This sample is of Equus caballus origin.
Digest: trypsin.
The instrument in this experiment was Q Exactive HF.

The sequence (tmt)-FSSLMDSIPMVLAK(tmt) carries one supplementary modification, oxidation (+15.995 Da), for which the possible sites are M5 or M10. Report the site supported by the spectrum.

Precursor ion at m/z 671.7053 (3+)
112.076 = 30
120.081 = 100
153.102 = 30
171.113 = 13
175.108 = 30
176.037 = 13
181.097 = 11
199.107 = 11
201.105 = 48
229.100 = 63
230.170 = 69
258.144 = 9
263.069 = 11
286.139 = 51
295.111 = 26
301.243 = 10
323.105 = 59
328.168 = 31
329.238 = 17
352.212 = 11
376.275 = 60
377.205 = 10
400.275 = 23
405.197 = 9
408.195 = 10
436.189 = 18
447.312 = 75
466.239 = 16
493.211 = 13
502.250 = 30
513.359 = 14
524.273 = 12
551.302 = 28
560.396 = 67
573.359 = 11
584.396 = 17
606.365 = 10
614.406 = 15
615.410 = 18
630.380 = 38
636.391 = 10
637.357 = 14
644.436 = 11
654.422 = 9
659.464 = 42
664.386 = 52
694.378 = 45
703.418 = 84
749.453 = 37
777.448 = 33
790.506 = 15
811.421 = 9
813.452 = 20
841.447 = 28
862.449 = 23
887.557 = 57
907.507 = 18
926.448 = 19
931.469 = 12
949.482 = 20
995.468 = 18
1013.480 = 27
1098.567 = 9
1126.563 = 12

The modification is placed on M5, which gives (tmt)-FSSLM(ox)DSIPMVLAK(tmt). What is seen for y6 at 887.557, b6 at 926.448 and b7 at 1013.480 fits M5 and does not fit M10.

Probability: 0.99
Annotation:
mz,ion
120.081,imm F
230.170,whole tag
328.168,internal PMV
376.275,y1
447.312,y2
551.302,b3
560.396,y3
636.391,a4
659.464,y4
664.386,b4
790.506,y5
811.421,b5
862.449,b6-CH4SO
887.557,y6
926.448,b6
949.482,b7-CH4SO
995.468,b7-H2O
1013.480,b7
1098.567,a8
1126.563,b8